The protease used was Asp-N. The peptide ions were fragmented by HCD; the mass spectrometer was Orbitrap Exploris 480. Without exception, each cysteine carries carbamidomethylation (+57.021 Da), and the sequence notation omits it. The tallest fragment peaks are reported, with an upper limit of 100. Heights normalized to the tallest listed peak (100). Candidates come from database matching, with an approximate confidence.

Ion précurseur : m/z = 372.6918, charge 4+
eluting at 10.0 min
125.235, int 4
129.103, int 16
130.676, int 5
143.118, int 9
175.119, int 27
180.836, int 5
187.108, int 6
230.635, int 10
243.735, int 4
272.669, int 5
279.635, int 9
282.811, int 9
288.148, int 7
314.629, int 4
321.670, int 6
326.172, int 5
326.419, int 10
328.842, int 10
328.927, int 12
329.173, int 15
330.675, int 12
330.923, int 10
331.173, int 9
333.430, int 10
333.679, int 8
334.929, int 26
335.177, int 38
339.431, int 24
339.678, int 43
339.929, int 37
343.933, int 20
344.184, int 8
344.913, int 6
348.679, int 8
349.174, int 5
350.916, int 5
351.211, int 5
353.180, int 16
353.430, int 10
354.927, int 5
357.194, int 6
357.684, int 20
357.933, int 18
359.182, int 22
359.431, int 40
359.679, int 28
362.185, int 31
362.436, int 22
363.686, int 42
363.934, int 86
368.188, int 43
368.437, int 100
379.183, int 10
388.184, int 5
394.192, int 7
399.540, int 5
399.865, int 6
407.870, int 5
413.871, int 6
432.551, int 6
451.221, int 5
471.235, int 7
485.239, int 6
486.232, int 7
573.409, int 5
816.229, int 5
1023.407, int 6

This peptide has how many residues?
It has 11 residues.

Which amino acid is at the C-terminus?
R, arginine.

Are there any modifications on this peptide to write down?
No modifications to list.

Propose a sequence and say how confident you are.
DVRDRDRDRER
Match confidence: almost certain, 99%

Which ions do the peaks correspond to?
368.437 precursor-NH3⁴⁺, 368.188 precursor-H2O⁴⁺, 175.119 y1, 343.933 y10⁴⁺, 357.684 y5-NH3²⁺, 230.635 y3²⁺, 379.183 b6²⁺, 282.811 y6³⁺, 279.635 y4-NH3²⁺, 344.184 y10⁴⁺ 13C, 486.232 b4, 288.148 y4²⁺, 357.194 y5-H2O²⁺, 187.108 a2, 321.670 b5²⁺